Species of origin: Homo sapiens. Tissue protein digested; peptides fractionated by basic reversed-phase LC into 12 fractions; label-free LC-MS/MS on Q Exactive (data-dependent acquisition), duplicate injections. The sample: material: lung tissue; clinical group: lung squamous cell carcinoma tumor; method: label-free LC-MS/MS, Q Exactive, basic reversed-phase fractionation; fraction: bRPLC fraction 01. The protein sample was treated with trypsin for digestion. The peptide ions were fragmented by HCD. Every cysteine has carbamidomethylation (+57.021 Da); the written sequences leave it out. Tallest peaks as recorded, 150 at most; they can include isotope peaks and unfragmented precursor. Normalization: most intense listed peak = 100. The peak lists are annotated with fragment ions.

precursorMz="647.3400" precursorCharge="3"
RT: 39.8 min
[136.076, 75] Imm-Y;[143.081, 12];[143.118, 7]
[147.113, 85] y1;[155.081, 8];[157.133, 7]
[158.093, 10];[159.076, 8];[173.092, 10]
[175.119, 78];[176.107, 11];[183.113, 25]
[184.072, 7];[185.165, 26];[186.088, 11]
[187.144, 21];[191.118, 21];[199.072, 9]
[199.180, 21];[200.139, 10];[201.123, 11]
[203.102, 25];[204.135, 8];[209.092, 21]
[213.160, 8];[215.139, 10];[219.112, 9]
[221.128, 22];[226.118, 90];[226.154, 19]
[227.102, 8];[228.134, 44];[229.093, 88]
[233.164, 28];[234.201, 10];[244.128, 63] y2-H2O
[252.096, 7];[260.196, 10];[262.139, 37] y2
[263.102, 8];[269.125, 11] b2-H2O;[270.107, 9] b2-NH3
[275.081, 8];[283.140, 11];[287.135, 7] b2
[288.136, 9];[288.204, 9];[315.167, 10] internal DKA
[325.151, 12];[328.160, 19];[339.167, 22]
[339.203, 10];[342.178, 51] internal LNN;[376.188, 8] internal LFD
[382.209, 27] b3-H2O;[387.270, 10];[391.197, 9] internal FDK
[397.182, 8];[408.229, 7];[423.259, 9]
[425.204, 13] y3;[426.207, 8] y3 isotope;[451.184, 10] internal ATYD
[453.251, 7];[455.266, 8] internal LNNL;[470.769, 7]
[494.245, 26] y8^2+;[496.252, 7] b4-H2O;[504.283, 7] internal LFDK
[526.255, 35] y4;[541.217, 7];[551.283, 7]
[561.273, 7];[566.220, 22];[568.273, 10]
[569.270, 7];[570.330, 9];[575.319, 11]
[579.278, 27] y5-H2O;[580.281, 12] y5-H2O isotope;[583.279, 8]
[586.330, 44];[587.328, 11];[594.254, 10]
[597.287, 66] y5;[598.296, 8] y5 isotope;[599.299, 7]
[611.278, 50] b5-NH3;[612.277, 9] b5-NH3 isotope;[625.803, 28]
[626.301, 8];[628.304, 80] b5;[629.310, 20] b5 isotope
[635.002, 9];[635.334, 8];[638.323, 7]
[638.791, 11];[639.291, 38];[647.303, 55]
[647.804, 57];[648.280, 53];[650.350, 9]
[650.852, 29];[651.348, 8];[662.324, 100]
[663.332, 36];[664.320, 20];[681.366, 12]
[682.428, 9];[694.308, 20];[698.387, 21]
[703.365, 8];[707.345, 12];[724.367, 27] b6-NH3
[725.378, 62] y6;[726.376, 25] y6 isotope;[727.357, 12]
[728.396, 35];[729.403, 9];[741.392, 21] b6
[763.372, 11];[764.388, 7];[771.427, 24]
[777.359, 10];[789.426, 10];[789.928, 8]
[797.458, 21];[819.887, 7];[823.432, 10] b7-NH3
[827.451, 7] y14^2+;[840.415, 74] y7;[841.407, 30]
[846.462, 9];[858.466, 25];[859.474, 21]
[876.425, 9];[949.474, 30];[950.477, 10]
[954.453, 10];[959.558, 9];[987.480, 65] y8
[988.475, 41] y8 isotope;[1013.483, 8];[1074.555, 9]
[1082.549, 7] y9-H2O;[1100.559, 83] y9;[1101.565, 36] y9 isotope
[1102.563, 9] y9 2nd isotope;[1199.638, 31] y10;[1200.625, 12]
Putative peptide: (+43.01)-DKLNNLVLFDKATYDK [99%]
Theoretical neutral mass: 1939.0051 Da; Mass error: -3.6 ppm; Intensity explained: 40%; Bond coverage: 12 of 15; Protein match: Small ribosomal subunit protein eS25 (RPS25, P62851); Residues: 42-57; Observed mass: 1938.998 Da; Order taken from the database: D1-K2, L3-N5